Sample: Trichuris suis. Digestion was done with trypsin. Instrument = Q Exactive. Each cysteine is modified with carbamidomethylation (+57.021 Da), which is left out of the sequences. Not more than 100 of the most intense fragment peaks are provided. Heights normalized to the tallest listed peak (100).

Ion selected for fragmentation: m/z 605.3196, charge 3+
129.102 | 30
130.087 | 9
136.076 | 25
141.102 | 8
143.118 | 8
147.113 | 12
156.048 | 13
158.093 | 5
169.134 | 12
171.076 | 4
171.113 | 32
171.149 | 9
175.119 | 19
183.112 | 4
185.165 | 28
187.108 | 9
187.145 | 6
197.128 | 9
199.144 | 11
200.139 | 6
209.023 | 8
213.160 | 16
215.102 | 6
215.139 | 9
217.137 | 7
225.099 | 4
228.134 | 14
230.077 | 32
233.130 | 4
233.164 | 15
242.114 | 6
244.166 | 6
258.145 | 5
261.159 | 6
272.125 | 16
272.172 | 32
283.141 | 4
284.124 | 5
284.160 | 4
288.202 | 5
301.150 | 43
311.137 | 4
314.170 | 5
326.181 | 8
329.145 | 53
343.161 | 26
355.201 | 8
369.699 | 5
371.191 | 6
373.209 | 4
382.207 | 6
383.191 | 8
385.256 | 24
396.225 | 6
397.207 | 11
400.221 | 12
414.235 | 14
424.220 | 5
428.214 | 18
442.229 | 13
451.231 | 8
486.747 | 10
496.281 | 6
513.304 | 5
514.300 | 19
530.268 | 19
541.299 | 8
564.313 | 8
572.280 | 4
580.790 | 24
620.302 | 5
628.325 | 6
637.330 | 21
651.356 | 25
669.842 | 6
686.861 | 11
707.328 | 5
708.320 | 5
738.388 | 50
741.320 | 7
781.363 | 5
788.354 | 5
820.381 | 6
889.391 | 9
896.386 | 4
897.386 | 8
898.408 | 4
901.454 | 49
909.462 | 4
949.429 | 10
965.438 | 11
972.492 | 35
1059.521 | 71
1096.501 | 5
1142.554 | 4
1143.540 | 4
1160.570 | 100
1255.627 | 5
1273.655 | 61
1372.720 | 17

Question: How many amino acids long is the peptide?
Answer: Residues: 17.

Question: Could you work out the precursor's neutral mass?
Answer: 1812.937 Da, i.e. (m/z − 1.00728) × 3.

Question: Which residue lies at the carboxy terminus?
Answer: That is arginine (R).

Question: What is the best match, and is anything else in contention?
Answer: IGGDVVLTSAYSHELPR
Posterior probability: 0.99
Also possible: -

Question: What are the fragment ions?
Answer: y1 +R at 175.119, y2 +P at 272.172, y3 +L at 385.256, y4 +E at 514.300, y5 +H at 651.356, y5++ at 326.181, y6 +S at 738.388, y6++ at 369.699, y7 +Y at 901.454, y7++ at 451.231, y8 +A at 972.492, y8++ at 486.747, y9 +S at 1059.521, y9++ at 530.268, y10 +T at 1160.570, y10++ at 580.790, y11 +L at 1273.655, y11++ at 637.330, y12 +V at 1372.720, y12++ at 686.861, b2 +IG at 171.113, b3 +G at 228.134, b4 +D at 343.161, b5 +V at 442.229, b6 +V at 541.299, y1-NH3 at 158.093, y10-H2O at 1142.554, y10-NH3 at 1143.540, y10-NH3++ at 572.280, y11-H2O++ at 628.325, b5-H2O at 424.220, a2 at 143.118, a3 at 200.139, a5 at 414.235, a6 at 513.304, VV-CO internal at 171.149, VL-CO internal at 185.165, DV-CO internal at 187.108, LT-CO internal at 187.145, LT-H2O internal at 197.128, VV internal at 199.144, VL internal at 213.160, DV internal at 215.102, LT internal at 215.139, SH internal at 225.099, GGD internal at 230.077, GDV internal at 272.125, DVV internal at 314.170, GGDV internal at 329.145, GDVV internal at 371.191, LTSA internal at 373.209, imm. Y at 136.076

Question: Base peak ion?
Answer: m/z 1160.570 is y10: the last 10 residues (TSAYSHELPR), charge 1+.